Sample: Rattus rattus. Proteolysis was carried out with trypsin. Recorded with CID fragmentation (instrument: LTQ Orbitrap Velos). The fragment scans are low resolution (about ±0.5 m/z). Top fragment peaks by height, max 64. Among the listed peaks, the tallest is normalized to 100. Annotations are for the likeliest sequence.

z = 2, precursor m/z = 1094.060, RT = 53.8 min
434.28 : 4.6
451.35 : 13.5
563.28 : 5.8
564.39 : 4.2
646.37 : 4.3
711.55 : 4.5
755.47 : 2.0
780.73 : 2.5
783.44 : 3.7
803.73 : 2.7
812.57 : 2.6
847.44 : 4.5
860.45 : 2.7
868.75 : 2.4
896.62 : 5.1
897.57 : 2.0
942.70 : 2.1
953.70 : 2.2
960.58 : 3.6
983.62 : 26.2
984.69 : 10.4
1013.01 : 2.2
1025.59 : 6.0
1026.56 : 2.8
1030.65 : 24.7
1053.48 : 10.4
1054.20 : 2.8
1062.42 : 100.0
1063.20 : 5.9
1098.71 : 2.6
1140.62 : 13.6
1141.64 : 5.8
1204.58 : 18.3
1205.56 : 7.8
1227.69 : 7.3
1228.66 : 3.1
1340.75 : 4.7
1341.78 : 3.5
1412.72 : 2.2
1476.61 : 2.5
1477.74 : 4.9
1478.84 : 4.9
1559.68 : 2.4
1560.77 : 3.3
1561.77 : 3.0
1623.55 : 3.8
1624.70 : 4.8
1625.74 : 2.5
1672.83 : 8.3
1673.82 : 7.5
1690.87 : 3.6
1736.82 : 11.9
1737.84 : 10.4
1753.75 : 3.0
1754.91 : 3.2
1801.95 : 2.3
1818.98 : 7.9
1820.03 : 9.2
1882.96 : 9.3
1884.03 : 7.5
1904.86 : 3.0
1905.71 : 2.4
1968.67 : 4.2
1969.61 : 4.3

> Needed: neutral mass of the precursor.
2186.105 Da [(m/z − 1.00728) × 2].

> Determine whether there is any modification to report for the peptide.
Yes, the peptide has an iTRAQ 8-plex tag on the N-terminus, oxidation on M3 and an iTRAQ 8-plex tag on K13.

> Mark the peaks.
mz,ion
451.35,y1 +K[iTRAQ8plex]
564.39,y2 +I
711.55,y3 +F
896.62,y5 +AN
983.62,y6 +S
1098.71,y7 +D
1227.69,y8 +E
1340.75,y9 +L
1477.74,y10 +H
563.28,b2 +[iTRAQ8plex]-EE
847.44,b4 +M[Oxidation]H
960.58,b5 +L
1204.58,b7 +ED
1476.61,b10 +SAN
1736.82,b12 +FI
897.57,y5 isotope
984.69,y6 isotope
1205.56,b7 isotope
1228.66,y8 isotope
1341.78,y9 isotope
1478.84,y10 isotope
1737.84,b12 isotope

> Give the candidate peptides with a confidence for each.
[iTRAQ8plex]-EEM[Oxidation]HLEDSANFIK[iTRAQ8plex]
How sure: 99%
Runners-up: nothing close

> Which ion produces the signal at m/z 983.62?
You are looking at y6 at m/z 983.62, which corresponds to the last 6 residues (SANFIK), charge 1+.

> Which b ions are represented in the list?
b2, b4, b5, b7, b10 and b12.

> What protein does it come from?
Sarcoplasmic/endoplasmic reticulum calcium ATPase 2 (Atp2a2, P11507, Rattus norvegicus), residues 573 to 585 (shared; other genes: 1).

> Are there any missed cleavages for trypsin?
The peptide contains none.